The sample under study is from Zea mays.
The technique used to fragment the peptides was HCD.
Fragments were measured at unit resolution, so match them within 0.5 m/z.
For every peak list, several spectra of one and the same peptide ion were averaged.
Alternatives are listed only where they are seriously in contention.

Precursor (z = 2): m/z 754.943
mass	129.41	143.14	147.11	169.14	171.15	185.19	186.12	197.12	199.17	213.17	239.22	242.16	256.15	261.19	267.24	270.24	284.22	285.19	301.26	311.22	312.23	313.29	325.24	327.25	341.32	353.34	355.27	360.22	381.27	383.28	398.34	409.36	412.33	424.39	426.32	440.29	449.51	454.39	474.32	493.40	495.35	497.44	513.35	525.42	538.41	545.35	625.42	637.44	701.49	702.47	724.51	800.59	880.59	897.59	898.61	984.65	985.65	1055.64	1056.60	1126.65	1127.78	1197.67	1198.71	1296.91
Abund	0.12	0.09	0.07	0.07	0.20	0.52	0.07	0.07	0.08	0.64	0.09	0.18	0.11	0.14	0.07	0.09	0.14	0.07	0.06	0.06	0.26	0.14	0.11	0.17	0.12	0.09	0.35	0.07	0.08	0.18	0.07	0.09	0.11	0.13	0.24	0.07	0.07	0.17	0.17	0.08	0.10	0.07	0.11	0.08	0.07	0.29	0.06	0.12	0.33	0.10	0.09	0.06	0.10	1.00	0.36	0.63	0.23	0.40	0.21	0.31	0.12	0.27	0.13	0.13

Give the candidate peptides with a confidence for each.
LVVAAASPVGVANVNK, 99%

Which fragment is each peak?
{"897.59": "y9", "213.17": "b2", "984.65": "y10", "185.19": "a2", "1055.64": "y11", "898.61": "y9 M+1", "355.27": "a4", "701.49": "y7", "1126.65": "y12", "545.35": "y5", "1197.67": "y13", "312.23": "b3", "426.32": "a5", "985.65": "y10 M+1", "1056.60": "y11 M+1", "383.28": "b4", "454.39": "b5", "474.32": "y4", "284.22": "a3", "261.19": "y2", "1296.91": "y14", "1198.71": "y13 M+1", "1127.78": "y12 M+1", "880.59": "y9-NH3", "702.47": "y7 M+1", "525.42": "b6", "497.44": "a6", "449.51": "y9++", "360.22": "y3", "147.11": "y1", "800.59": "y8"}